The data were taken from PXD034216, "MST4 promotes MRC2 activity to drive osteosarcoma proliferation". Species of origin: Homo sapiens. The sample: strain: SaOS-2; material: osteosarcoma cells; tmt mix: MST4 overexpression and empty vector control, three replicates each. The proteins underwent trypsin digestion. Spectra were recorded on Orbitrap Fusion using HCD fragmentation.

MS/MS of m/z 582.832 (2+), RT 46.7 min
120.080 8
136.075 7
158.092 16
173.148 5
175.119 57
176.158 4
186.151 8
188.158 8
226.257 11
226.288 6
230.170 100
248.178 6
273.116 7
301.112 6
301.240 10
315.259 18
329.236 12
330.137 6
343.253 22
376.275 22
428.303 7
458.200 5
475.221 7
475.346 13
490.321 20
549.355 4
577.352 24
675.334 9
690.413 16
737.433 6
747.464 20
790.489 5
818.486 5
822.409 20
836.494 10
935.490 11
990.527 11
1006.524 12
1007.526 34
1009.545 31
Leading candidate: (+229.16)-LFSLGAGDR
Estimated confidence: 0.99
Chemical formula: C49[13C]4H86N13[15N]O15; Calculated monoisotopic mass: 1163.6502 Da; Intensity explained: 60%; Backbone bonds with an ion: 7 of 8; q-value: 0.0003; Precursor neutral mass: 1163.649 Da; Residues the ladder does not order: G7-D8
Assignments:
120.080 8 Imm-F
136.075 7 n/a
158.092 16 y(1)-NH3
173.148 5 n/a
175.119 57 y(1)
176.158 4 n/a
186.151 8 n/a
188.158 8 n/a
226.257 11 n/a
226.288 6 n/a
230.170 100 whole tag
248.178 6 n/a
273.116 7 y(2)-NH3
301.112 6 internal-GAGD
301.240 10 n/a
315.259 18 a(1)
329.236 12 n/a
330.137 6 y(3)-NH3
343.253 22 b(1)
376.275 22 n/a
428.303 7 n/a
458.200 5 y(5)-NH3
475.221 7 y(5)
475.346 13 n/a
490.321 20 b(2)
549.355 4 a(3)
577.352 24 b(3)
675.334 9 y(7)
690.413 16 n/a
737.433 6 n/a
747.464 20 b(5)
790.489 5 n/a
818.486 5 b(6)
822.409 20 y(8)
836.494 10 n/a
935.490 11 n/a
990.527 11 b(8)
1006.524 12 n/a
1007.526 34 n/a
1009.545 31 n/a